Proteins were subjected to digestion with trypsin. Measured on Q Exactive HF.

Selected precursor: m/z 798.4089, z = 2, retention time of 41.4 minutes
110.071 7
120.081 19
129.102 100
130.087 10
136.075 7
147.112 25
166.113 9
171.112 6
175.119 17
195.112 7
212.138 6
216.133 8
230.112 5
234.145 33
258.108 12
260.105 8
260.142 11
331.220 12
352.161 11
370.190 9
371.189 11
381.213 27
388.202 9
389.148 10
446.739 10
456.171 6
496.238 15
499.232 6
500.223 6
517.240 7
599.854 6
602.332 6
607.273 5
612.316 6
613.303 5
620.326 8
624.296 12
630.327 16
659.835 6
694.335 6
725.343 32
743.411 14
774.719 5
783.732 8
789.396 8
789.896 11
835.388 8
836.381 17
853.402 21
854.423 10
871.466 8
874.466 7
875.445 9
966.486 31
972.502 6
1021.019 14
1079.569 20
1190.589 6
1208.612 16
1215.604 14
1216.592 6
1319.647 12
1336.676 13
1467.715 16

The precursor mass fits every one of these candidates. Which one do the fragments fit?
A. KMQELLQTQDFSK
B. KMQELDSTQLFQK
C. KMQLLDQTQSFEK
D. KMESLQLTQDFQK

Best fit: A

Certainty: 99%
Explained peaks:
| m/z | ion |
|---|---|
| 147.112 | y1 |
| 234.145 | y2 |
| 381.213 | y3 |
| 496.238 | y4 |
| 624.296 | y5 |
| 725.343 | y6 |
| 853.402 | y7 |
| 966.486 | y8 |
| 1079.569 | y9 |
| 1208.612 | y10 |
| 1336.676 | y11 |
| 1467.715 | y12 |
| 260.142 | b2 |
| 388.202 | b3 |
| 517.240 | b4 |
| 630.327 | b5 |
| 743.411 | b6 |
| 871.466 | b7 |
| 972.502 | b8 |
| 1215.604 | b10 |
| 129.102 | y1-H2O |
| 130.087 | y1-NH3 |
| 216.133 | y2-H2O |
| 607.273 | y5-NH3 |
| 835.388 | y7-H2O |
| 836.381 | y7-NH3 |
| 1190.589 | y10-H2O |
| 1319.647 | y11-NH3 |
| 659.835 | y11-H2O²⁺ |
| 370.190 | b3-H2O |
| 499.232 | b4-H2O |
| 500.223 | b4-NH3 |
| 612.316 | b5-H2O |
| 613.303 | b5-NH3 |
| 602.332 | a5 |
| 789.396 | precursor-H2O²⁺ |
| 789.896 | precursor-NH3²⁺ |
| 230.112 | internal-QT |
| 258.108 | internal-QE |
| 260.105 | internal-MQ |
| 371.189 | internal-QEL |
| 389.148 | internal-MQE |
| 120.081 | immonium F |